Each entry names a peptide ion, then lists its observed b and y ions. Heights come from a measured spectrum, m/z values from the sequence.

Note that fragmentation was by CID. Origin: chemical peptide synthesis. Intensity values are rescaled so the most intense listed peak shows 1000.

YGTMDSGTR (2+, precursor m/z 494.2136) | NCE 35
(175.119) 65 y1, (221.092) 287 b2, (268.127) 9 y5++, (276.167) 124 y2, (322.140) 387 b3, (333.188) 198 y3
(333.647) 198 y6++, (384.171) 207 y7++, (420.220) 617 y4, (453.180) 131 b4, (535.247) 1000 y5, (568.207) 320 b5
(655.239) 61 b6, (666.288) 757 y6, (712.261) 37 b7, (767.335) 622 y7, (813.308) 41 b8, (824.357) 332 y8

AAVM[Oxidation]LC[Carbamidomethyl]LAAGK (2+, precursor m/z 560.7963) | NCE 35
(204.134) 148 y2, (230.150) 8 y5++, (242.150) 85 b3, (275.171) 206 y3, (310.165) 4 y6++, (346.208) 182 y4
(389.185) 120 b4, (440.225) 107 y8++, (459.293) 104 y5, (489.759) 1000 y9++, (502.269) 136 b5, (525.278) 79 y10++
(619.323) 304 y6, (662.300) 53 b6, (732.407) 345 y7, (775.384) 133 b7, (846.421) 254 b8, (879.443) 411 y8
(917.458) 299 b9, (974.480) 47 b10, (978.511) 64 y9, (1049.548) 3 y10

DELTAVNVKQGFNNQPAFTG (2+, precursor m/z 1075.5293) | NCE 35
(324.155) 24 y3, (358.161) 24 b3, (395.193) 9 y4, (459.209) 36 b4, (492.245) 652 y5, (530.246) 55 b5
(578.304) 12 b11++, (620.304) 71 y6, (629.314) 183 b6, (651.838) 6 b12++, (704.354) 4 y13++, (734.347) 49 y7
(743.357) 90 b7, (761.376) 23 y14++, (810.910) 41 y15++, (829.910) 104 b15++, (842.425) 567 b8, (846.429) 69 y16++
(848.390) 130 y8, (878.437) 26 b16++, (896.952) 125 y17++, (913.955) 204 b17++, (953.495) 117 y18++, (970.520) 161 b9
(987.489) 576 b18++, (995.458) 92 y9, (1018.016) 145 y19++, (1038.013) 315 b19++, (1052.480) 206 y10, (1098.579) 197 b10
(1155.600) 101 b11, (1180.538) 247 y11, (1302.669) 255 b12, (1308.633) 732 y12, (1407.702) 196 y13, (1416.712) 143 b13
(1521.745) 561 y14, (1530.755) 171 b14, (1620.813) 112 y15, (1658.813) 1000 b15, (1691.850) 48 y16, (1755.866) 1 b16
(1792.898) 8 y17, (1826.903) 30 b17, (1905.982) 1 y18, (1973.972) 1 b18

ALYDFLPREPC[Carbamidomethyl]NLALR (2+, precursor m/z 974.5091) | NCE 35
(288.203) 2 y2, (348.192) 3 b3, (359.240) 6 y3, (463.219) 11 b4, (472.324) 12 y4, (488.766) 1 b8++
(553.287) 3 b9++, (586.367) 13 y5, (601.814) 2 b10++, (610.287) 25 b5, (613.327) 66 y10++, (669.869) 38 y11++
(681.829) 4 b11++, (723.371) 17 b6, (738.851) 8 b12++, (743.403) 1000 y12++, (746.398) 8 y6, (795.393) 6 b13++
(800.917) 33 y13++, (820.424) 3 b7, (830.911) 9 b14++, (843.451) 305 y7, (882.448) 22 y14++, (887.453) 6 b15++
(938.991) 46 y15++, (976.525) 9 b8, (1105.568) 136 b9, (1128.594) 6 y9, (1202.620) 4 b10, (1225.647) 18 y10
(1338.731) 2 y11, (1362.651) 8 b11, (1476.694) 20 b12, (1485.799) 1 y12, (1589.778) 16 b13, (1600.826) 1 y13
(1660.815) 27 b14, (1763.890) 1 y14, (1773.899) 80 b15

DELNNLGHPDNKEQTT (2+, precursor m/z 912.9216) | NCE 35
(349.172) 23 y3, (358.161) 21 b3, (472.204) 36 b4, (478.214) 15 y4, (535.249) 10 y9++, (553.249) 15 b10++
(563.760) 8 y10++, (586.247) 65 b5, (606.309) 53 y5, (610.271) 9 b11++, (620.302) 11 y11++, (677.323) 42 y12++
(699.331) 179 b6, (720.352) 387 y6, (734.345) 116 y13++, (738.839) 105 b13++, (756.352) 45 b7, (790.887) 329 y14++
(802.869) 617 b14++, (835.379) 200 y7, (853.392) 539 b15++, (855.408) 444 y15++, (893.411) 1000 b8, (932.432) 953 y8
(990.464) 67 b9, (1069.491) 137 y9, (1105.491) 473 b10, (1126.512) 390 y10, (1219.534) 137 b11, (1239.596) 110 y11
(1347.629) 180 b12, (1353.639) 41 y12, (1467.682) 26 y13, (1476.671) 72 b13, (1580.766) 4 y14, (1604.730) 11 b14

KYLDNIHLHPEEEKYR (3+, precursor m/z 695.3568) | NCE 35
(292.166) 26 b2, (298.164) 2 y4++, (338.182) 11 y2, (374.205) 25 b6++, (405.250) 19 b3, (427.206) 5 y6++
(442.735) 24 b7++, (466.277) 34 y3, (475.733) 113 y7++, (499.277) 21 b8++, (520.277) 89 b4, (544.262) 115 y8++
(567.806) 229 b9++, (595.320) 73 y4, (600.804) 105 y9++, (616.333) 71 b10++, (634.320) 31 b5, (680.854) 75 b11++
(724.362) 73 y5, (725.875) 53 y11++, (745.375) 22 b12++, (747.404) 47 b6, (782.897) 349 y12++, (809.897) 53 b13++
(840.410) 180 y13++, (853.405) 40 y6, (884.462) 40 b7, (896.952) 491 y14++, (950.458) 419 y7, (955.476) 69 b15++
(978.484) 1000 y15++, (997.547) 106 b8, (1087.517) 104 y8, (1134.605) 39 b9, (1200.601) 21 y9, (1231.658) 6 b10
(1337.660) 15 y10

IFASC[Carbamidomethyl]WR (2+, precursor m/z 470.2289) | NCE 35
(175.119) 5 y1, (261.160) 320 b2, (332.197) 75 b3, (340.153) 9 y5++, (361.198) 28 y2, (413.687) 27 y6++
(419.229) 18 b4, (521.229) 35 y3, (579.260) 13 b5, (608.261) 178 y4, (679.298) 1000 y5, (765.339) 7 b6
(826.366) 75 y6